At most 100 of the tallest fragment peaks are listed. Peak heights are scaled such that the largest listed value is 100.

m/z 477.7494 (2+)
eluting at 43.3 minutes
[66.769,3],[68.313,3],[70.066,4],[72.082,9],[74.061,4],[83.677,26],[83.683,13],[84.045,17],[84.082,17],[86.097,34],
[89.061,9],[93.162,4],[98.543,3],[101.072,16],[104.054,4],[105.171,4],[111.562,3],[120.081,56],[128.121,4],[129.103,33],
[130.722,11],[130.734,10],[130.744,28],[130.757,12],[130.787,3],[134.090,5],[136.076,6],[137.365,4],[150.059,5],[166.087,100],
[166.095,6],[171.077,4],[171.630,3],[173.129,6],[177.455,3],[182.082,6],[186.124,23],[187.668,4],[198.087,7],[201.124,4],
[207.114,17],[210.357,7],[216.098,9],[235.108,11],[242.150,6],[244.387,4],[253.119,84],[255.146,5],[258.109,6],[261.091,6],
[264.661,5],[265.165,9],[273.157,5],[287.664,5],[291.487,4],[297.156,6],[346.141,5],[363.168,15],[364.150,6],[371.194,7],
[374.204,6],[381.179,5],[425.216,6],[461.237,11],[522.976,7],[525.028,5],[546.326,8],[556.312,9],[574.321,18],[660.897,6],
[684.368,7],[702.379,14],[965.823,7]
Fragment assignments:
ion	m/z
y1+	166.087
y2+	253.119
y3+	381.179
b2+	186.124
b3+	273.157
b4+	374.204
b5+	461.237
b6+	574.321
b6++	287.664
b7+	702.379
y2-H2O+	235.108
y3-H2O+	363.168
y3-NH3+	364.150
b3-H2O+	255.146
b6-H2O+	556.312
b7-H2O+	684.368
a6+	546.326
int. SI-CO	173.129
int. QS-H2O	198.087
int. SI	201.124
int. QS	216.098
int. IQ	242.150
immonium T	74.061
immonium Q-NH3	84.045
immonium K-NH3	84.082
immonium L/I	86.097
immonium Q	101.072
immonium F	120.081
Candidate: GKSTSIQSF (confident)
Modified residues: none
Elemental formula: C41H67N11O15
Mass error: +2.6 ppm
Cleavages seen: 7 of 8
Protein: Plastin-3 (PLS3, P13797)
Position in protein: 536-544
Taxon: Homo sapiens
Precursor neutral mass: 953.484 Da
Order not fixed by the main ion series: G1-K2

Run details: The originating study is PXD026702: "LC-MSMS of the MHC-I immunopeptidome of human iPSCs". Sample source (organism): Homo sapiens. Cell pellets lysed in detergent buffer, MHC-I complexes immunoprecipitated with W6/32 beads, acid-eluted, peptides desalted on C18 stage tips; nanoLC C18 (56 or 106 min gradient) on Q Exactive HF, positive mode, top-20 DDA. Protease digestion: not performed. Mass spectrometer: Q Exactive HF.